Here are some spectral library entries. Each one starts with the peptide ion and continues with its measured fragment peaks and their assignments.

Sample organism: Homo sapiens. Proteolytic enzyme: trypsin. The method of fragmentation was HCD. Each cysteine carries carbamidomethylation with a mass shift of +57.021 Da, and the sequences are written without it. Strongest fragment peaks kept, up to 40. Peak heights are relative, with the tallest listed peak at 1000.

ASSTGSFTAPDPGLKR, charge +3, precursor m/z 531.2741
101.071	108
102.055	86
104.053	204
110.071	92
113.071	86
120.081	365 (imm(F))
129.066	67
129.102	677
130.086	121
131.081	276 (a(2))
136.075	126
143.081	73
147.112	211
159.076	263 (b(2))
159.091	84
161.092	66 (internal-ST-CO)
171.076	87 (internal-ST-H2O)
175.119	229 (y(1))
185.092	77 (internal-PD-CO)
189.087	82 (internal-ST)
205.100	93
207.112	69
210.087	75
213.086	192 (internal-PD)
216.134	76
228.097	173 (b(3)-H2O)
231.112	68
262.139	106
285.689	815 (y(5)^2+)
391.728	284 (y(7)^2+)
427.247	78 (y(8)^2+)
473.318	92 (y(4))
570.371	1000 (y(5))
623.332	71 (y(12)^2+)
782.450	315 (y(7))
828.406	83
848.485	105
853.487	106 (y(8))
929.451	72
954.534	102 (y(9))
Confidence: 99%

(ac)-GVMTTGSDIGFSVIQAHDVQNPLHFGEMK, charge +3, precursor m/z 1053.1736
127.039	267
138.055	174
145.050	315
163.060	467
168.066	50
173.044	55
185.092	204
199.108	355 (b(2))
204.087	235
215.086	125 (internal-MT-H2O)
233.096	221 (internal-MT)
278.153	51 (y(2))
302.154	158 (a(3))
317.088	115
330.149	751 (b(3))
366.140	121
413.185	574 (b(4)-H2O)
431.197	595 (b(4))
462.184	129
464.219	102 (y(4))
496.223	189
514.234	1000 (b(5)-H2O)
532.245	113 (b(5))
571.255	418 (b(6)-H2O)
589.269	112 (b(6))
611.287	190 (y(5))
748.347	156 (y(6))
791.327	110 (b(8))
886.389	84 (b(9)-H2O)
958.489	170 (y(8))
1127.559	197 (y(20)^2+)
1184.606	175
1241.622	90 (y(22)^2+)
1285.641	112
1299.661	86 (y(11))
1313.658	190 (y(24)^2+)
1364.170	55 (y(25)^2+)
1364.667	266
1414.695	117 (y(12))
1415.700	127 (y(12) iso1)
Confidence: 99%

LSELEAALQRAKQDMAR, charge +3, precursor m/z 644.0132
136.076	335
147.113	187
173.129	323 (a(2))
175.119	435 (y(1))
177.101	76
183.113	302 (b(2)-H2O)
183.149	88
185.164	195
197.128	188
199.071	135 (internal-SE-H2O)
201.124	340 (b(2))
215.137	182 (internal-EL-CO)
217.082	287 (internal-SE)
243.132	185 (internal-EL)
251.068	396
261.160	132
312.156	340 (b(3)-H2O)
330.166	262 (b(3))
377.195	480 (y(3))
608.831	122 (y(10)^2+)
626.309	287
627.288	228
650.366	209
679.869	628 (y(12)^2+)
680.373	714 (y(12)^2+ iso1)
680.864	224
735.874	171 (y(13)-NH3^2+)
744.390	815 (y(13)^2+)
744.896	817 (y(13)^2+ iso1)
784.368	186
800.933	649 (y(14)^2+)
819.410	82 (y(7))
856.444	73 (y(15)-H2O^2+)
856.940	163 (y(15)-NH3^2+)
865.461	637 (y(15)^2+)
900.458	149 (y(16)-NH3^2+)
908.974	609 (y(16)^2+)
909.478	1000 (y(16)^2+ iso1)
910.456	85
1096.578	282
Confidence: 99%

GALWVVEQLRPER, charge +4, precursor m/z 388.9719
120.081	116
126.820	30
129.066	90 (b(2))
129.103	39
130.066	77
132.081	47
141.103	84
145.578	32
146.569	37
159.092	353 (imm(W))
166.087	38
175.119	272 (y(1))
176.409	37
184.113	79
197.129	67
215.396	40
240.098	56
242.150	105 (b(3))
258.162	64
272.177	85
284.012	180
313.026	102
335.704	84 (y(5)^2+)
368.007	48
391.223	72 (y(6)-NH3^2+)
399.733	345 (y(6)^2+)
401.217	262 (y(3))
428.228	54 (b(4))
455.250	214 (y(7)-H2O^2+)
455.751	245 (y(7)-H2O^2+ iso1)
464.255	813 (y(7)^2+)
464.757	918 (y(7)^2+ iso1)
484.306	53
488.782	54
496.283	77
513.789	1000 (y(8)^2+)
563.323	252 (y(9)^2+)
563.826	294 (y(9)^2+ iso1)
753.392	59
920.739	58
Confidence: 99%